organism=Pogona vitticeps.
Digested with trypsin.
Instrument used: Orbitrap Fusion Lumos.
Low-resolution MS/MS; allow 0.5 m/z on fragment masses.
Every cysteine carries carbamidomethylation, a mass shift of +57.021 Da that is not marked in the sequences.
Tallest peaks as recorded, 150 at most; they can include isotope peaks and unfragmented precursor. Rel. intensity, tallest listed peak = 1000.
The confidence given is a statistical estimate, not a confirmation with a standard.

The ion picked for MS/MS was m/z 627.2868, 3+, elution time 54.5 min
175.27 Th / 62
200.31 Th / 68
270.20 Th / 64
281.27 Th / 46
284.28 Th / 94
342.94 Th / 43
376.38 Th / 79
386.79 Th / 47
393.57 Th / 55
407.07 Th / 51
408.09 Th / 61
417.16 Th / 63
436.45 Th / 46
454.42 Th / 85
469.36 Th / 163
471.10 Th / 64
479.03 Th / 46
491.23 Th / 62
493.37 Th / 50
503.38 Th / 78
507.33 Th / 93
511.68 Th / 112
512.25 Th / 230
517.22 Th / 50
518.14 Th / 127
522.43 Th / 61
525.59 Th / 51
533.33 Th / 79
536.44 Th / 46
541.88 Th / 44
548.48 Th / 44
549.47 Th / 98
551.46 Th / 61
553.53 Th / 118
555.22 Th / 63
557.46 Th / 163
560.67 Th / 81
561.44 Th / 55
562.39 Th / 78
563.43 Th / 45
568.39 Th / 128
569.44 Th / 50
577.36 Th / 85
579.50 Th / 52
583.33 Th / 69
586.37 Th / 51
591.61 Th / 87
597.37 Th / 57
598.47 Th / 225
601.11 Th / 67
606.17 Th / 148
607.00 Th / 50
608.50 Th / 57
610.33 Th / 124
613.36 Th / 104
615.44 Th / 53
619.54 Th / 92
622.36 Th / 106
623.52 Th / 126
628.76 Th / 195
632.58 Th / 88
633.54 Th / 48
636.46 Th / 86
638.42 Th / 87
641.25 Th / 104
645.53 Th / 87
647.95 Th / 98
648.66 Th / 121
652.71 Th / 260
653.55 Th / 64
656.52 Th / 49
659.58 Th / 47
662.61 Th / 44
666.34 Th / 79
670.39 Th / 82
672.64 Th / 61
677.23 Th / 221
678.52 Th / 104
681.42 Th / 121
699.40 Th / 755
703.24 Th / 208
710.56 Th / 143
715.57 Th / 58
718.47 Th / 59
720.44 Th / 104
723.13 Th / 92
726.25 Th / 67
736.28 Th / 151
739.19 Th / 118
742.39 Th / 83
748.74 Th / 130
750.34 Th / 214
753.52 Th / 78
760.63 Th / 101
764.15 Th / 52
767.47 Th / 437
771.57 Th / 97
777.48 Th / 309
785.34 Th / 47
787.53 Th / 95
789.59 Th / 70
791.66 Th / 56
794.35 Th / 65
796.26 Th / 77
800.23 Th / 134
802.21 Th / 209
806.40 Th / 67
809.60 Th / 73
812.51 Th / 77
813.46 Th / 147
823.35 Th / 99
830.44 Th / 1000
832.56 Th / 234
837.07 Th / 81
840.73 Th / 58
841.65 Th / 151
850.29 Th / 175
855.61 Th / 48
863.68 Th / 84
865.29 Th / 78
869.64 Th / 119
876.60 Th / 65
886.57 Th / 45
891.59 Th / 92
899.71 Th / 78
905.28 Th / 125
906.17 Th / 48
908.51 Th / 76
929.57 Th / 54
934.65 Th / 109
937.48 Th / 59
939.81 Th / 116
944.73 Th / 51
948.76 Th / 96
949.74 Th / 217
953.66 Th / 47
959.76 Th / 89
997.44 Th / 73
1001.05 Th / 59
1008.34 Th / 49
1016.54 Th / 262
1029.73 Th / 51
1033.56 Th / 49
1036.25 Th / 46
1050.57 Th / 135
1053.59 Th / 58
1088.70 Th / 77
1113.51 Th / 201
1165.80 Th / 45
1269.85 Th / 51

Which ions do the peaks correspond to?
mz,ion
175.27,y1
200.31,b2
469.36,y3
557.46,y8 2+
591.61,b11 2+
598.47,y4
681.42,y5-H2O
699.40,y5
720.44,y11 2+
767.47,b8
813.46,y6-NH3
830.44,y6
905.28,y15 2+
1016.54,y7
1050.57,b10
1113.51,y8

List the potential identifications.
- AKPSGPDNPWMTEYMR: 99%

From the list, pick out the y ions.
y1, y3, y4, y5, y6, y7, y8, y11 and y15.

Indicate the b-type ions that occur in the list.
b2, b8, b10 and b11.